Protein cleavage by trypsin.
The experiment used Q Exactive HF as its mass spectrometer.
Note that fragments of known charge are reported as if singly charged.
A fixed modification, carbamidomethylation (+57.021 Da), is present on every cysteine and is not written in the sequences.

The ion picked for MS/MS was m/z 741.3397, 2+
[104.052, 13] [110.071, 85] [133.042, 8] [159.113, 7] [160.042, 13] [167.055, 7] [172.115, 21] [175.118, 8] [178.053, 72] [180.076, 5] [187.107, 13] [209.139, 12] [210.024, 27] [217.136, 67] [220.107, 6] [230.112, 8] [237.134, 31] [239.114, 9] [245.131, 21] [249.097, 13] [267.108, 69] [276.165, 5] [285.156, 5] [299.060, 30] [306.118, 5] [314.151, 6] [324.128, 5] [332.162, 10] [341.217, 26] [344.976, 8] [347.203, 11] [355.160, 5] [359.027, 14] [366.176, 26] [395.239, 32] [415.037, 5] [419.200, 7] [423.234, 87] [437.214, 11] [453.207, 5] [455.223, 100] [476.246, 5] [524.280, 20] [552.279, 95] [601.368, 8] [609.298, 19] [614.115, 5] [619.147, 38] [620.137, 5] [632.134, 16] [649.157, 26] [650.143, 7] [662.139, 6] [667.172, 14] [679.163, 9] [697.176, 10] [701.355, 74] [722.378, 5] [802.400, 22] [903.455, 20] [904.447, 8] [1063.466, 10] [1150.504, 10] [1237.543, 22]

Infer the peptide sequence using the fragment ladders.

From precursor m/z 741.3397 and charge 2+, the neutral mass comes to 1480.665 Da.

y ions read from the C-terminal end; the starting point is water plus a proton (19.018):
y1 175.118: +156.100 = R
y2 276.165: +101.047 = T
y3 347.203: +71.038 = A
y4 476.246: +129.043 = E
y6 701.355: +225.109 = a gap that fits P + Q (order open)
y7 802.400: +101.045 = T
y8 903.455: +101.055 = T
y10 1150.504: +247.049 = a gap that fits C(+57.02) + S (order open)
y11 1237.543: +87.039 = S
Between the last y ion and the whole peptide (MH+): 244.13 = a gap that fits F + P, or L/I + M (order open)

Start at 1.007 (a proton) and follow the b series from the N-terminus:
b2 245.131: +244.124 = a gap that fits F + P, or L/I + M (order open)
b3 332.162: +87.031 = S
b4 419.200: +87.038 = S

The complement of y 903.455 lies 160.02 from b 419.200: C(+57.02)

These singly charged ions give only part of the sequence: [244.124 Da]SSCTT[225.109 Da]EATR.

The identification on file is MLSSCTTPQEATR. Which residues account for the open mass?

244.124 Da is ML, whose residues add up to 244.125.
225.109 Da is PQ, whose residues add up to 225.111.
The peptide's calculated mass is 1480.665 Da.

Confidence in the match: 99%
Explained peaks: 701.355 (y6); 217.136 (a2); 802.400 (y7); 1237.543 (y11); 245.131 (b2); 903.455 (y8); 104.052 (imm. M); 347.203 (y3); 1150.504 (y10); 332.162 (b3); 1063.466 (y9); 133.042 (imm. C(cam)); 175.118 (y1); 419.200 (b4); 314.151 (b3-H2O); 276.165 (y2); 476.246 (y4); 355.160 (internal PQE)